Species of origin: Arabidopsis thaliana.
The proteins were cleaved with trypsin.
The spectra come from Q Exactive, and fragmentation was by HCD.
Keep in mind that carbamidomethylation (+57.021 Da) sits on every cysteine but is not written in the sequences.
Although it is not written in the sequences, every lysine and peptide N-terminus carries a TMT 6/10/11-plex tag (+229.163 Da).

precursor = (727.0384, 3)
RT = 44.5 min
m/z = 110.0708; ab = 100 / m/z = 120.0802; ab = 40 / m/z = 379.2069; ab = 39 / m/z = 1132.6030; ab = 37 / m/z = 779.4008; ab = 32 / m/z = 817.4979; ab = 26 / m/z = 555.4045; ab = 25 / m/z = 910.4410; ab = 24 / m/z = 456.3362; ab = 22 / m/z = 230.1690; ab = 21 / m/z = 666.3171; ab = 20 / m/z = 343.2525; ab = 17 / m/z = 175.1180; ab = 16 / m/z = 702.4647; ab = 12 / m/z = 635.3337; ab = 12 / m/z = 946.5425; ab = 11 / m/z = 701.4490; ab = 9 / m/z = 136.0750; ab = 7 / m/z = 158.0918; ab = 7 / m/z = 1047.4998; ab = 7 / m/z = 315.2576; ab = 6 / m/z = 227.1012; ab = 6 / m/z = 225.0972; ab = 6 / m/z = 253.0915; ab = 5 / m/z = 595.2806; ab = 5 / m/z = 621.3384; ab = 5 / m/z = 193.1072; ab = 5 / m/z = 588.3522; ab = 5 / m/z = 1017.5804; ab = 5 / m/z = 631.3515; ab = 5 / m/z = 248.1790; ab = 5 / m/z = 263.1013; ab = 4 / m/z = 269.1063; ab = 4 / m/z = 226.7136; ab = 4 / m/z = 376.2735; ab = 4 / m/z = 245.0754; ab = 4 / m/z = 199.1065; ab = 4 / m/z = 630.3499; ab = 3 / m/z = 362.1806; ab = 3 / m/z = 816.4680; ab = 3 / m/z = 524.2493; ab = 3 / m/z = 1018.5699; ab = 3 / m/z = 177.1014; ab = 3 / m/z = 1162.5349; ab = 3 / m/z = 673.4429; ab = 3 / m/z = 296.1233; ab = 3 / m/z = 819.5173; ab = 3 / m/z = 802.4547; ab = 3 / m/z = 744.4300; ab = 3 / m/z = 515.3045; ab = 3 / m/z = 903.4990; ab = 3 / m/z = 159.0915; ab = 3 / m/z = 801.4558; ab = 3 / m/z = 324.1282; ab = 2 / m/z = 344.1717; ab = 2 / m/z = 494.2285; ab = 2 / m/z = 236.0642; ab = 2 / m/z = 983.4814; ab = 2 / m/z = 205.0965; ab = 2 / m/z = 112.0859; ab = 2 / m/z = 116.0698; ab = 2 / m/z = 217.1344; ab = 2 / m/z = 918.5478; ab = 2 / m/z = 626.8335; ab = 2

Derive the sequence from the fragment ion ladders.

A neutral mass of 2178.093 Da follows from the precursor at m/z 727.0384 with charge 3+.

The y-ion series, read from the C-terminus, with a start of 19.018 (water plus a proton):
y1 175.1180: +156.1002 = R
y3 379.2069: +204.0889 = a mass that would fit F + G
y4 494.2285: +115.0216 = D
y5 595.2806: +101.0521 = T
y6 666.3171: +71.0365 = A
y7 779.4008: +113.0837 = L/I
y8 910.4410: +131.0402 = M
y9 1047.4998: +137.0588 = H
y10 1162.5349: +115.0351 = D
From the last y ion to the intact peptide (MH+): 1016.57 = a gap that this step does not resolve

b series, read from the N-terminus, beginning at a proton (1.007):
b1 343.2525: +342.2452 = L/I with the terminal +229.16
b2 456.3362: +113.0837 = L/I
b3 555.4045: +99.0683 = V
b4 702.4647: +147.0602 = F
b5 817.4979: +115.0332 = D
b6 946.5425: +129.0446 = E
b7 1017.5804: +71.0379 = A
b8 1132.6030: +115.0226 = D

That gives LLVFDEADHMLATD(204.0889 Da)R; these steps do not settle the rest. L is written for L/I.

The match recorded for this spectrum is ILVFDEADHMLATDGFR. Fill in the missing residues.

204.0889 = GF (calculated 204.090)
The peptide's calculated mass is 2178.098 Da.

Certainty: confident
Fragment assignments: 110.0708 (immonium H) | 112.0859 (immonium R-17) | 120.0802 (immonium F) | 158.0918 (y1-17) | 175.1180 (y1) | 177.1014 (int. GF-28) | 205.0965 (int. GF) | 225.0972 (int. DH-28) | 230.1690 (whole tag) | 245.0754 (int. DE) | 253.0915 (int. DH) | 263.1013 (int. FD) | 269.1063 (int. HM) | 315.2576 (a1) | 324.1282 (int. ADH) | 343.2525 (b1) | 362.1806 (y3-17) | 379.2069 (y3) | 456.3362 (b2) | 494.2285 (y4) | 524.2493 (y9(2+)) | 555.4045 (b3) | 595.2806 (y5) | 635.3337 (b9(2+)) | 666.3171 (y6) | 702.4647 (b4) | 779.4008 (y7) | 817.4979 (b5) | 910.4410 (y8) | 918.5478 (a6) | 946.5425 (b6) | 1017.5804 (b7) | 1018.5699 (b7 13C) | 1047.4998 (y9) | 1132.6030 (b8) | 1162.5349 (y10)